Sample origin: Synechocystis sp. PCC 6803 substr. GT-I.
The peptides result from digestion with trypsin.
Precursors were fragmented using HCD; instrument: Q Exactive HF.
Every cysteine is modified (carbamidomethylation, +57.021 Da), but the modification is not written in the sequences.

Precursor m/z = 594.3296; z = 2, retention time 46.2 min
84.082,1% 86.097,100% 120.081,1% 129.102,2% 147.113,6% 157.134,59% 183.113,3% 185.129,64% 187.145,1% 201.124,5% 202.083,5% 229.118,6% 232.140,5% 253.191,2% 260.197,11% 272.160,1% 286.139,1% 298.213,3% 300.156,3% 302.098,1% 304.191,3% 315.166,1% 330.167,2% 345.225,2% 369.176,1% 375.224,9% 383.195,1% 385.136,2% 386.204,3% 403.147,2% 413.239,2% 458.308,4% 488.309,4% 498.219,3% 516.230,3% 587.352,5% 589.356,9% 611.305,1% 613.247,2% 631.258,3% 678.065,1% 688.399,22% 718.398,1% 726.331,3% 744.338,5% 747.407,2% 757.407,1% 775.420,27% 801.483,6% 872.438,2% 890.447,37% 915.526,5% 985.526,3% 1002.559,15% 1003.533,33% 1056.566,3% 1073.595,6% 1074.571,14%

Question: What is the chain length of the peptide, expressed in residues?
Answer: It contains 11 residues.

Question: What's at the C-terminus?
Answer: Lysine, K.

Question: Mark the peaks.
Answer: 84.08 [imm(K-NH3)], 86.10 [imm(L/I)], 129.10 [y1-H2O], 147.11 [y1], 157.13 [a2], 185.13 [b2], 201.12 [int(LD-CO)], 229.12 [int(LD)], 260.20 [y2], 286.14 [int(LDG)], 298.21 [b3], 300.16 [int(ALD)], 302.10 [int(DGE)], 330.17 [int(TID)], 375.22 [y3], 403.15 [int(DGET)], 413.24 [b4], 488.31 [y4], 589.36 [y5], 718.40 [y6], 757.41 [y7-H2O], 775.42 [y7], 872.44 [y8-H2O], 890.45 [y8], 985.53 [y9-H2O], 1003.53 [y9], 1056.57 [y10-H2O], 1074.57 [y10]

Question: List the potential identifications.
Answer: LALDGETIDLK
Confidence in the match: 99%
Apparently also in the isolation window: IASNITELIGR (2+, m/z 593.84): 232.14 [y2], 272.16 [b3], 345.23 [y3], 386.20 [b4], 458.31 [y4], 587.35 [y5], 688.40 [y6], 801.48 [y7], 915.53 [y8], 1002.56 [y9], 1073.60 [y10]